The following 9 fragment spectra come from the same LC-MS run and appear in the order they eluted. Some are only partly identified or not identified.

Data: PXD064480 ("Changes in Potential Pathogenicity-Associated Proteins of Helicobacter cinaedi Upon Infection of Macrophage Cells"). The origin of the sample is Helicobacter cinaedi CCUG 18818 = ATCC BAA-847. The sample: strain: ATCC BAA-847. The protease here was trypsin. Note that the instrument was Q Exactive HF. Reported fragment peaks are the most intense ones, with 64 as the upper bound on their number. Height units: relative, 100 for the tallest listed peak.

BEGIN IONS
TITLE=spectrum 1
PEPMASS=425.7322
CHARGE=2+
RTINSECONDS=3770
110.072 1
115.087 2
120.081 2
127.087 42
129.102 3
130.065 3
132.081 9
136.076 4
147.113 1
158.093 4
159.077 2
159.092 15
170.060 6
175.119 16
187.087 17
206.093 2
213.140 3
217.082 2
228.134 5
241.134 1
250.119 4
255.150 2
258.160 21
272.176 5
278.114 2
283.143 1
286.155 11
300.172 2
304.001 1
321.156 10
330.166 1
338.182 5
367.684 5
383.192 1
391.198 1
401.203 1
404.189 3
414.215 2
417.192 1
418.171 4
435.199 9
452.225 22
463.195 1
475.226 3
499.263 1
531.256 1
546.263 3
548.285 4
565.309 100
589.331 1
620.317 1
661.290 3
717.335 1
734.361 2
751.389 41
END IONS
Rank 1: none found
Seems to contain ions of: LASELVDAANDR (3+), giving y1 175.119, b4 401.203, y3 404.189, y4 475.226, y5 546.263, y6 661.290

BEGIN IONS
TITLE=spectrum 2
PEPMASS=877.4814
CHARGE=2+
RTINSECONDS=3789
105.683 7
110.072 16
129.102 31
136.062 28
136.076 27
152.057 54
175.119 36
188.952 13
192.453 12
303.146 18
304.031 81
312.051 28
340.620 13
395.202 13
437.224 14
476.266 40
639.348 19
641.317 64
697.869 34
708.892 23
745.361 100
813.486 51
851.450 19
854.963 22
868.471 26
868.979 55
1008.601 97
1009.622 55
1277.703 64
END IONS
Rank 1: unknown

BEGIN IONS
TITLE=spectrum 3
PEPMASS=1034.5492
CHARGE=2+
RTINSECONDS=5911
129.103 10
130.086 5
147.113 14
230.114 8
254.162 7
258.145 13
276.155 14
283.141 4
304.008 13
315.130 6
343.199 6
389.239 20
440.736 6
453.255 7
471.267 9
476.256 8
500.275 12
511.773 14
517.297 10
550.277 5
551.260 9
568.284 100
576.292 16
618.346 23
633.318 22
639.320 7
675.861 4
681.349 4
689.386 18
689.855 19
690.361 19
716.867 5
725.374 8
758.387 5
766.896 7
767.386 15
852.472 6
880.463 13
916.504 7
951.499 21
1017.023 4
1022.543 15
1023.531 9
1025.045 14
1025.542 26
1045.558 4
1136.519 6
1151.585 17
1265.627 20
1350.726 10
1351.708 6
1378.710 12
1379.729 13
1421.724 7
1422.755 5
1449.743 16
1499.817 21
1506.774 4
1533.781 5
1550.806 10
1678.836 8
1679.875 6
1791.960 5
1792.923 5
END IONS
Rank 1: no confident match

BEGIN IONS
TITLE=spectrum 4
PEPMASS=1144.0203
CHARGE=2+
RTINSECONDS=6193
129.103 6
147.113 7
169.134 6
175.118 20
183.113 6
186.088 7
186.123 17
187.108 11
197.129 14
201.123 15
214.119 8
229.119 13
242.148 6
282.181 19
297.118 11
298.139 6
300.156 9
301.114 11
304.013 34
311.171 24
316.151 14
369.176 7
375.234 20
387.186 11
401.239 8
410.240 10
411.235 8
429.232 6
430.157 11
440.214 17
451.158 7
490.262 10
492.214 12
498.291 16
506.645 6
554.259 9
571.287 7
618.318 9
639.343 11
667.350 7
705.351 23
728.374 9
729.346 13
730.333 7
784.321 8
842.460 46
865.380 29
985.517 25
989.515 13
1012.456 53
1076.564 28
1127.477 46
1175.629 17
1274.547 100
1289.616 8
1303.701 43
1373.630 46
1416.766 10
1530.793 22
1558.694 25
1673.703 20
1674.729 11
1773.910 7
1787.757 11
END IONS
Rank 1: no reliable match

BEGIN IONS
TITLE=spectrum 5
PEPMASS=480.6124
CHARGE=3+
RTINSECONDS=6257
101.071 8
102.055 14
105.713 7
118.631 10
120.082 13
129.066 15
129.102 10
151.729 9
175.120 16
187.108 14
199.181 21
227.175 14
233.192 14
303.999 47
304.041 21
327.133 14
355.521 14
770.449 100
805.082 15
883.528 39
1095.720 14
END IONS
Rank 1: unassigned

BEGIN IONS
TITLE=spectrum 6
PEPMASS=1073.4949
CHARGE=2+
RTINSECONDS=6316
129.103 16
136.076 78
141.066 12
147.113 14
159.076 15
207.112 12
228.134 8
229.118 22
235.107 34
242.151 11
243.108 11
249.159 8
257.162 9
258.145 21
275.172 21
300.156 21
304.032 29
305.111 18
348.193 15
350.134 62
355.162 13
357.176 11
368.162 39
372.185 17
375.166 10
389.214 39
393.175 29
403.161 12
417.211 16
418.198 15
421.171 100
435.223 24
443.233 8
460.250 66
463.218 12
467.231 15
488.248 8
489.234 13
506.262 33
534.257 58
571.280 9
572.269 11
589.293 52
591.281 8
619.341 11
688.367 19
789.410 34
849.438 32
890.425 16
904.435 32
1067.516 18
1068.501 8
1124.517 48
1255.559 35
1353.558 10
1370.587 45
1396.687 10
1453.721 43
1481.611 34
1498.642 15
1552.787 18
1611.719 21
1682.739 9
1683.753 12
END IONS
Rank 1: no peptide assigned

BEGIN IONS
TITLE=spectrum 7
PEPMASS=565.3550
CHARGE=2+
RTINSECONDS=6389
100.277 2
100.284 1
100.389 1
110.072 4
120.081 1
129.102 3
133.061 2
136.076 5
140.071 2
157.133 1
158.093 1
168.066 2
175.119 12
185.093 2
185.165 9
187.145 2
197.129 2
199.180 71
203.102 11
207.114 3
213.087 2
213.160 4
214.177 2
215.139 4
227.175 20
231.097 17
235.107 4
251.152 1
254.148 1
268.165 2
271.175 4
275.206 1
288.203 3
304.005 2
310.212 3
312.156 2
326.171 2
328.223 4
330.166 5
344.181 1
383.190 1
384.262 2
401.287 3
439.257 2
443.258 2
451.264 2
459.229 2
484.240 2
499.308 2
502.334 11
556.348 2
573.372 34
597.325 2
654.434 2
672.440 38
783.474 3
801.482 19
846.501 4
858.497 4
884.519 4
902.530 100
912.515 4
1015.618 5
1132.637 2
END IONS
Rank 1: no reliable match
Seems to contain ions of: LITEVATLLR (2+), giving y1 175.119, b2 227.175, y2 288.203, b3 328.223, y3 401.287, y4 502.334, y5 573.372, y6 672.440, y7 801.482, y8 902.530, y9 1015.618

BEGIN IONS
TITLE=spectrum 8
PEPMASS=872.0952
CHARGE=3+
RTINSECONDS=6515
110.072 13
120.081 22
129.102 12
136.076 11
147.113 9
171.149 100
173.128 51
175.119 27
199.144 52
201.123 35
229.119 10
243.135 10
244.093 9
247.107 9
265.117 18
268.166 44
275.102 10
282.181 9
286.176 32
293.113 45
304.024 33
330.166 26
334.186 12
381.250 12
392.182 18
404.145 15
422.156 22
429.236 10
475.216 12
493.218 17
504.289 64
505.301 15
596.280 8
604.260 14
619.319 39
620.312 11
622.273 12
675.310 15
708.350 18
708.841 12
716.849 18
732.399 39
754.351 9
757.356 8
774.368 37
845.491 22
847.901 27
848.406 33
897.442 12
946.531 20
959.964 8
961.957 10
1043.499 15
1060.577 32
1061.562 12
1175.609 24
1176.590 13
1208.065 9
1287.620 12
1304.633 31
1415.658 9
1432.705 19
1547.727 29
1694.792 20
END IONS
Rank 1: none found
Seems to contain ions of: VVSIEYEVFNQEDNTLLDSNKR (3+), giving y1 175.119, b2 199.144, b3 286.176, y4 504.289, y5 619.319, y6 732.399, y8 946.531, y9 1060.577, y10 1175.609, y12 1432.705

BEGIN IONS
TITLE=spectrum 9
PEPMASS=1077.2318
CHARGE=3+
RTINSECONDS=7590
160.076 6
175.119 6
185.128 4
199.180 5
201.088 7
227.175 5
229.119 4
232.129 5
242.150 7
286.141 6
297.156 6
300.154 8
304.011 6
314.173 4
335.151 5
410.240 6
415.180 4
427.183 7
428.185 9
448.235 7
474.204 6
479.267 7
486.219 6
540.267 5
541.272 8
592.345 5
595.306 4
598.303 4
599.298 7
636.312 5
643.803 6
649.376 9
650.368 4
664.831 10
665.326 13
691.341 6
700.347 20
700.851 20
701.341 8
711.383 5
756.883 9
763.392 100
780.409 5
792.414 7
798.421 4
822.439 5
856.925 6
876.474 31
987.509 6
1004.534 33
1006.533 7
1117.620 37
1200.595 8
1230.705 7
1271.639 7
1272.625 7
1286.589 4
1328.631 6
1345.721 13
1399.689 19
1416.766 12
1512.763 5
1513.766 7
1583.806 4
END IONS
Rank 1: not identified